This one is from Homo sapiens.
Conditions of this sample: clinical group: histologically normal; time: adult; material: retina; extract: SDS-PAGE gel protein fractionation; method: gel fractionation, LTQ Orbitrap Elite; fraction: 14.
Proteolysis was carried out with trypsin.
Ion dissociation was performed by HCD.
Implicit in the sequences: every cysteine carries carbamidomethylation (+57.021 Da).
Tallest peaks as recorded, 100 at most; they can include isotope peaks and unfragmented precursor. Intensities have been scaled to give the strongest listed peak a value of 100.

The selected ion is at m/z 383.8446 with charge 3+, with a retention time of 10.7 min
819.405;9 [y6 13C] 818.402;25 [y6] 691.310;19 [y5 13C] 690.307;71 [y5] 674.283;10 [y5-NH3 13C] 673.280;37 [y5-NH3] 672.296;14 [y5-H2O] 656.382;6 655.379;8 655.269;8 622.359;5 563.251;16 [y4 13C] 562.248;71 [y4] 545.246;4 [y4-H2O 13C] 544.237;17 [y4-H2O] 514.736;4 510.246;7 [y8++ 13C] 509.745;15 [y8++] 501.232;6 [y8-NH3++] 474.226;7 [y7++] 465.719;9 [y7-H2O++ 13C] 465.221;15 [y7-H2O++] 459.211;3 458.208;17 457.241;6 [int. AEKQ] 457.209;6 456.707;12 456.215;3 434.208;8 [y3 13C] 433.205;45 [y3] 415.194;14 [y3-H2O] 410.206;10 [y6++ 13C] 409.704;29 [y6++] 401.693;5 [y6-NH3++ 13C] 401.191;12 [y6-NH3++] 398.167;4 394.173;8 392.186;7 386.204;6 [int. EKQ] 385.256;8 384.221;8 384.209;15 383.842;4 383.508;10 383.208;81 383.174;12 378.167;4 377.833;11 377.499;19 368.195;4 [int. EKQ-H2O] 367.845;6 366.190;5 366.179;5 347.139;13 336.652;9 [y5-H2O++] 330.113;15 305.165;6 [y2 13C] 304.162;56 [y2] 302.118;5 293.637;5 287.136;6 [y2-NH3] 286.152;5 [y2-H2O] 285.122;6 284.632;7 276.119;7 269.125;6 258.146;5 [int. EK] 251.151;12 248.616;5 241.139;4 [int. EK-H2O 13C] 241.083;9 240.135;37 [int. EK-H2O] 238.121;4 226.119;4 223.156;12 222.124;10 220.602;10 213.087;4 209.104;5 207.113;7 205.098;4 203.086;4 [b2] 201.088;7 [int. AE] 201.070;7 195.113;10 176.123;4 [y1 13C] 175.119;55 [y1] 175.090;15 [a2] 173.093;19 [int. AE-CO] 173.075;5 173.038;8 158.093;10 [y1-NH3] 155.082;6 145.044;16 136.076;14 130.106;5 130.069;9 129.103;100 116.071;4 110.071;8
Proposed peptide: MAEKQEEER
Match probability: 99%
Runners-up: none
PTMs: none | Chemical formula: C45H76N14O19S | Error: -1.1 ppm | Matched intensity: 54% | Cleavages seen: 8 of 8 | Protein match: Aryl-hydrocarbon-interacting protein-like 1 (AIPL1, Q9NZN9) | Position in protein: 312-320 | Organism: Homo sapiens | Observed mass: 1148.512 Da